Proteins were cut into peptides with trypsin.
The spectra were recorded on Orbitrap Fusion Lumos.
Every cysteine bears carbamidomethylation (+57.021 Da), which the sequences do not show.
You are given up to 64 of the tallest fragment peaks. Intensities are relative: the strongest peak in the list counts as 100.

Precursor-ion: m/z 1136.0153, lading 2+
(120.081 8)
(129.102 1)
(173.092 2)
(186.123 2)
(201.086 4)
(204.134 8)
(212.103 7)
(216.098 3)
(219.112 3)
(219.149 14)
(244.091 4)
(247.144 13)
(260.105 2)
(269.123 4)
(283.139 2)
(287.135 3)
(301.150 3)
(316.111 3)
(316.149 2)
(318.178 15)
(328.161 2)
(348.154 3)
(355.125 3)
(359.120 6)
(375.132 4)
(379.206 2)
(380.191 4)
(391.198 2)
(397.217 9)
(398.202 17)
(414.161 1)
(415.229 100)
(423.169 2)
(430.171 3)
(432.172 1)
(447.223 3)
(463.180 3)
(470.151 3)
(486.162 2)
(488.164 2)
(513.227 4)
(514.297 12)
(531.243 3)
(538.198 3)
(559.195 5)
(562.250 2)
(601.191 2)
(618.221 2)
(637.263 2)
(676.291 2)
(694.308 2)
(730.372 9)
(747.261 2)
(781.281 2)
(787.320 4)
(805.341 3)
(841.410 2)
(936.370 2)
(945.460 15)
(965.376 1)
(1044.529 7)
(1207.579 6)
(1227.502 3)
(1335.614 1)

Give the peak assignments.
[(120.08, "imm F"), (129.10, "y1-H2O"), (173.09, "int AE-CO"), (186.12, "y2-H2O"), (201.09, "int AE"), (204.13, "y2"), (212.10, "int PN"), (216.10, "int SQ"), (219.11, "int FA"), (219.15, "a2"), (244.09, "int DQ"), (247.14, "b2"), (260.11, "int MQ"), (269.12, "int PNG"), (301.15, "y3-NH3"), (316.11, "int AED"), (316.15, "int SEV"), (318.18, "b3"), (348.15, "int FAE"), (359.12, "int DQD"), (375.13, "int QDM"), (391.20, "int QYV"), (397.22, "y4-H2O"), (398.20, "y4-NH3"), (415.23, "y4"), (423.17, "int MQY"), (432.17, "int SQSE"), (447.22, "b4"), (463.18, "int FAED"), (488.16, "int EDQD"), (514.30, "y5"), (538.20, "int DMQY"), (562.25, "b5"), (730.37, "y7"), (787.32, "b7-H2O"), (805.34, "b7"), (841.41, "y8-NH3"), (936.37, "b8"), (945.46, "y9"), (1044.53, "y10"), (1227.50, "b10")]

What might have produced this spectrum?
VFAEDQDMQYVSQSEVPNGK, very strong, 99%